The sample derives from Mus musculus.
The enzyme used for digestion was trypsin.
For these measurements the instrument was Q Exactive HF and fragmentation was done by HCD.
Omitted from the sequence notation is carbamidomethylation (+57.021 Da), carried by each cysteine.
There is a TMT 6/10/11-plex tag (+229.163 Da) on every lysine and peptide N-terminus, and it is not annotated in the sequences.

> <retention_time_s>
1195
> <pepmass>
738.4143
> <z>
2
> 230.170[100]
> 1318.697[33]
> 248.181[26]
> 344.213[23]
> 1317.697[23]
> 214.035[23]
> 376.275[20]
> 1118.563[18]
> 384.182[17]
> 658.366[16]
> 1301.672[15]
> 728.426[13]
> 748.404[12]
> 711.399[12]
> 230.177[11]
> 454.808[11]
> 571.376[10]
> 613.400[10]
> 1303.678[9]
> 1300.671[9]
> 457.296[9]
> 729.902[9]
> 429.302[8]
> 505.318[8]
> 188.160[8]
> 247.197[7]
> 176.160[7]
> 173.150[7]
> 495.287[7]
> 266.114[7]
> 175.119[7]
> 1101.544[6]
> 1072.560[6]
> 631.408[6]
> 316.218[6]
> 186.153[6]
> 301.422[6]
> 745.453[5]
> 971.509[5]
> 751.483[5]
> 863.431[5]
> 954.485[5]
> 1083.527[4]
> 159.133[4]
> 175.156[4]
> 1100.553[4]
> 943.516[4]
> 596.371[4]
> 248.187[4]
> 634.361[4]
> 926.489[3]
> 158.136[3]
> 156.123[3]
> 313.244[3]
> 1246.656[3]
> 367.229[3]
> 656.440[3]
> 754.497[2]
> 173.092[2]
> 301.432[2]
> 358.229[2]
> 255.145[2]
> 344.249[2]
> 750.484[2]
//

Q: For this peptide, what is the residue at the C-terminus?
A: Residue: lysine (K).

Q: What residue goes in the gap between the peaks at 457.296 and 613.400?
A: The interval measures 156.104 and matches arginine (R), residue mass 156.101.

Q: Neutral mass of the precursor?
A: Neutral mass = 2 × (m/z − 1.00728) = 1474.814 Da.

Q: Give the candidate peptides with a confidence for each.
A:
#1 NIRDNEEK - confident

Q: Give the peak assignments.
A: 376.275: y1 | 505.318: y2 | 634.361: y3 | 748.404: y4 | 863.431: y5 | 344.213: b1 | 457.296: b2 | 613.400: b3 | 728.426: b4 | 971.509: b6 | 1100.553: b7 | 596.371: b3-NH3 | 711.399: b4-NH3 | 954.485: b6-NH3 | 1083.527: b7-NH3 | 316.218: a1 | 429.302: a2 | 943.516: a6 | 1072.560: a7 | 729.902: p-NH3++ | 230.170: whole tag

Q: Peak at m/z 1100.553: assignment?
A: The ion at m/z 1100.553 is b7, corresponding to the first 7 residues (NIRDNEE), charge 1+.

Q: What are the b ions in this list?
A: b1, b2, b3, b4, b6 and b7.

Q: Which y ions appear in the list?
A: y1, y2, y3, y4 and y5.